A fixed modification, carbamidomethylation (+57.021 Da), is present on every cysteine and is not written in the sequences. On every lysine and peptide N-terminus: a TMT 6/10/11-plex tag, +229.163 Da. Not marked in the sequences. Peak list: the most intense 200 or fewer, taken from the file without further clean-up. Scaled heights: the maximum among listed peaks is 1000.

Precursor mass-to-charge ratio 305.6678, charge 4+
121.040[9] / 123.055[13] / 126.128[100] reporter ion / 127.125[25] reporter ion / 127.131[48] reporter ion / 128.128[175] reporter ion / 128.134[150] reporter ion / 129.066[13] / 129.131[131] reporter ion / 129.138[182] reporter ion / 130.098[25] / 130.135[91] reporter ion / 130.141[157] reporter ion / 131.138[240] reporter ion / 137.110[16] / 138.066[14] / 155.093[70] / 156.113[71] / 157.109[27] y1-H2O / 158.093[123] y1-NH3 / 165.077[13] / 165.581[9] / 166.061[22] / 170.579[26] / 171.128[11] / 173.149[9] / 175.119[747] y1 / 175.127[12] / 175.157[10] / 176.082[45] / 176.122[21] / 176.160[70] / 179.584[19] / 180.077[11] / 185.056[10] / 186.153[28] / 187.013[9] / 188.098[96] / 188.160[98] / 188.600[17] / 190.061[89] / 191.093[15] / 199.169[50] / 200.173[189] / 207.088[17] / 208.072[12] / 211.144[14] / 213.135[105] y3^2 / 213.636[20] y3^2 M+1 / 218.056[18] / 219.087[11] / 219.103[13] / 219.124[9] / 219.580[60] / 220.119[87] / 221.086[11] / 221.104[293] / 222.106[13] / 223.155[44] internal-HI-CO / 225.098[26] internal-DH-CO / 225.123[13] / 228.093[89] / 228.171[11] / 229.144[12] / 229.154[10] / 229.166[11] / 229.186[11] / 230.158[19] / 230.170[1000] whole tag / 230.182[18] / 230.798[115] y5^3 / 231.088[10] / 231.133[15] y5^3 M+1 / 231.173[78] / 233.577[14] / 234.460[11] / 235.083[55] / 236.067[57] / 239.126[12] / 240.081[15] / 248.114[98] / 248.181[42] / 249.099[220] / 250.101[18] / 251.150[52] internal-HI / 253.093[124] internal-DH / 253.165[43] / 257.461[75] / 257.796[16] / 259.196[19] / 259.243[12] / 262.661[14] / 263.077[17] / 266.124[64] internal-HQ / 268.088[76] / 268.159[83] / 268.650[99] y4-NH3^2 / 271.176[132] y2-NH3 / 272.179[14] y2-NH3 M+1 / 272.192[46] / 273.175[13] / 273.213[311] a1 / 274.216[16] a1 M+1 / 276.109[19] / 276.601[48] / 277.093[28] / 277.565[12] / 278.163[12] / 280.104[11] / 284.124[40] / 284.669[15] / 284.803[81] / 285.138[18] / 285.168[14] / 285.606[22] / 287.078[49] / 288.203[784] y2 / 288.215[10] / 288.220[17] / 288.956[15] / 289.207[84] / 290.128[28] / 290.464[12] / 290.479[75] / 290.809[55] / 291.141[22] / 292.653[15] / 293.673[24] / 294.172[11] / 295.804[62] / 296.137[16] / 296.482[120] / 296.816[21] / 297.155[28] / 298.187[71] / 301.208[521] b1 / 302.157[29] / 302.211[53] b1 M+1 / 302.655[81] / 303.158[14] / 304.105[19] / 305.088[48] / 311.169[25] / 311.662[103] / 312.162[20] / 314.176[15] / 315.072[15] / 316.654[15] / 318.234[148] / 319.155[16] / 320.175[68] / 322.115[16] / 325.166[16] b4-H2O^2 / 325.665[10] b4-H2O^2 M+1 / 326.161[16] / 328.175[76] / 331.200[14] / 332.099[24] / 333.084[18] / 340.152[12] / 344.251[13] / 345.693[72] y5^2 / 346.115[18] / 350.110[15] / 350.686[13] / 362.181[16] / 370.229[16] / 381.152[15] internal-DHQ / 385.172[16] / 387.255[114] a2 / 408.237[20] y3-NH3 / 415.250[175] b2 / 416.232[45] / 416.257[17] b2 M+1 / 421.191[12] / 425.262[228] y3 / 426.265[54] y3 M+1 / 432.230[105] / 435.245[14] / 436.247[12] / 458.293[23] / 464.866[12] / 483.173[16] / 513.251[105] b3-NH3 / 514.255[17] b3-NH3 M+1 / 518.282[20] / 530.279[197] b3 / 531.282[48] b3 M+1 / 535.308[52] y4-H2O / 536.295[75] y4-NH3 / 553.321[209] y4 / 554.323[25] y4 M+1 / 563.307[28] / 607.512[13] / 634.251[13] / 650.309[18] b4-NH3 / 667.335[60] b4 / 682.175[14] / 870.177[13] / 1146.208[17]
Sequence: ANDHQHIR
Reliability: 0.99
PTMs: only the fixed ones; Chemical formula: C48[13C]4H83N18[15N]O15; Precursor mass error: +0.0 ppm; Matched intensity: 58%; Backbone bonds with an ion: 7 of 7; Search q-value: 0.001; Protein match: Galactose-1-phosphate uridylyltransferase (GALT, P07902); Neutral mass: 1218.642 Da; Stretches of unproven order: none

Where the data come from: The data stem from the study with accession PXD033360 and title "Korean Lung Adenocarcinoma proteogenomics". Organism of origin: Homo sapiens. The proteins underwent trypsin digestion. MS instrument: Q Exactive | fragmentation: HCD.